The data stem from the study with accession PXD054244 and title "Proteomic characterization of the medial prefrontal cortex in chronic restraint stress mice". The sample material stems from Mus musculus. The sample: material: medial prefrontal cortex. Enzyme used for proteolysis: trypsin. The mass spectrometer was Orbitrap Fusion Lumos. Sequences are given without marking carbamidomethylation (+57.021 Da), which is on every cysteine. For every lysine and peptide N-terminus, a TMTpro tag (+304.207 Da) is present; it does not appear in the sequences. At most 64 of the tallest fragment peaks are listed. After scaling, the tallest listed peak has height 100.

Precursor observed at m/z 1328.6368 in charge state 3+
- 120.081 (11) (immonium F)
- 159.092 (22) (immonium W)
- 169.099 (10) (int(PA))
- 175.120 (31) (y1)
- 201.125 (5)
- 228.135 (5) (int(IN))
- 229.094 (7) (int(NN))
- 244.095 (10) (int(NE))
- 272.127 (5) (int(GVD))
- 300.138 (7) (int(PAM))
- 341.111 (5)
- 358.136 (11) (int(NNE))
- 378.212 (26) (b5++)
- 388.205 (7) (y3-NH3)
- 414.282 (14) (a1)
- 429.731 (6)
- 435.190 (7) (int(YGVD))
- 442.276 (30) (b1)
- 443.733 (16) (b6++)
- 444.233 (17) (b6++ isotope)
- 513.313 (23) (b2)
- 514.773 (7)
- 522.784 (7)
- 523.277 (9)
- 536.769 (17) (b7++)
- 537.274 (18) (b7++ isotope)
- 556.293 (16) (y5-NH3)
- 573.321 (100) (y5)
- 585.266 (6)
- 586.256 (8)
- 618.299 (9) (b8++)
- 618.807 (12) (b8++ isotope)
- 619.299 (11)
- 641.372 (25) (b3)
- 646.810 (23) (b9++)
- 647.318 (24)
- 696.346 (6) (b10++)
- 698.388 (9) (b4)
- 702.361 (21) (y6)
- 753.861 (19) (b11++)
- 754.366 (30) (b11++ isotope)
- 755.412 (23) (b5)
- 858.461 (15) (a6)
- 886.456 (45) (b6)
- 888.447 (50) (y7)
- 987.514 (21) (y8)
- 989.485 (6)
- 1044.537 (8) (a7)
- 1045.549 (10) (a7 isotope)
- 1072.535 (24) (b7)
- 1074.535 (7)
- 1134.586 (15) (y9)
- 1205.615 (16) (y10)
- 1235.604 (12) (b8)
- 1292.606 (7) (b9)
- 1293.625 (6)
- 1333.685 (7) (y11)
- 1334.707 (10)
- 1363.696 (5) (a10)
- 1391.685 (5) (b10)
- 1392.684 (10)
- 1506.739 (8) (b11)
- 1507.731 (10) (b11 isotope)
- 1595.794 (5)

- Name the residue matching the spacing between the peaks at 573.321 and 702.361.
  The two peaks differ by 129.040; this matches glutamate (E), residue mass 129.043.

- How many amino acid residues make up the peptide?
  The peptide has 32 residues.

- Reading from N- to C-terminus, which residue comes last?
  Arginine [R].

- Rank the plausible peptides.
  - HAQGGMWYGVDINNENIADNFQAFVWEPAMVR (high)

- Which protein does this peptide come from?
  T-complex protein 1 subunit eta (Cct7, P80313), residues 468 to 499.

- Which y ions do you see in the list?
  y1, y5, y6, y7, y8, y9, y10 and y11.

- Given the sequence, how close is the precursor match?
  From the calculated m/z, 1328.6354, an error of +1.0 ppm follows.